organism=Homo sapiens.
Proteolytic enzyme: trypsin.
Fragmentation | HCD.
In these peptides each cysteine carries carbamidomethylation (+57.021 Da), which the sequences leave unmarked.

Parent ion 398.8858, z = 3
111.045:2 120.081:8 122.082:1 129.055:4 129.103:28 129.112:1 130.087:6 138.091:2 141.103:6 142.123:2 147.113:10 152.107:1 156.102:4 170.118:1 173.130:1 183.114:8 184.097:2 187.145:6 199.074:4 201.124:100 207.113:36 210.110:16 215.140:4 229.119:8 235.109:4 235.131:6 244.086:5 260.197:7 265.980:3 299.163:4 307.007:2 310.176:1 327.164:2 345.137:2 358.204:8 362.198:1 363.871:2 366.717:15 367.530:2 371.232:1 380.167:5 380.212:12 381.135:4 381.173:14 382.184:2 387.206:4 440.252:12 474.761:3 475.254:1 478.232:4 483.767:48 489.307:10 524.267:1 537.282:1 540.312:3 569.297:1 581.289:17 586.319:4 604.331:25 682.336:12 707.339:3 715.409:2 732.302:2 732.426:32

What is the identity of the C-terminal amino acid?
K, lysine.

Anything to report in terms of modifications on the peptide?
The answer is no.

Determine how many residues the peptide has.
Number of residues: 10.

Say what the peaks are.
y1 +K at 147.11; y2 +L at 260.20; y4 +TQ at 489.31; y5 +D at 604.33; y6 +K at 732.43; y6(2+) at 366.72; y7(2+) +F at 440.25; y8(2+) +S at 483.77; y9(2+) +L at 540.31; b2 +DL at 229.12; y1-H2O at 129.10; y1-NH3 at 130.09; y3-NH3 at 371.23; y5-H2O at 586.32; y6-NH3(2+) at 358.20; y8-H2O(2+) at 474.76; y8-NH3(2+) at 475.25; a2 at 201.12; internal SF-CO at 207.11; internal SF at 235.11; internal SFKD at 478.23; F immonium at 120.08

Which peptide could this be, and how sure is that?
- DLSFKDTQLK: confident

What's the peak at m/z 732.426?
Peak m/z 732.426 -> y6: the last 6 residues (KDTQLK), charge 1+.

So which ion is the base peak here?
The peak at m/z 201.124 is assigned to a2, which represents the first 2 residues (DL), charge 1+, minus CO.

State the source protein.
Protein POF1B (POF1B, Q8WVV4), residues 362 to 371.

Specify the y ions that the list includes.
y1, y2, y4, y5, y6, y7, y8 and y9.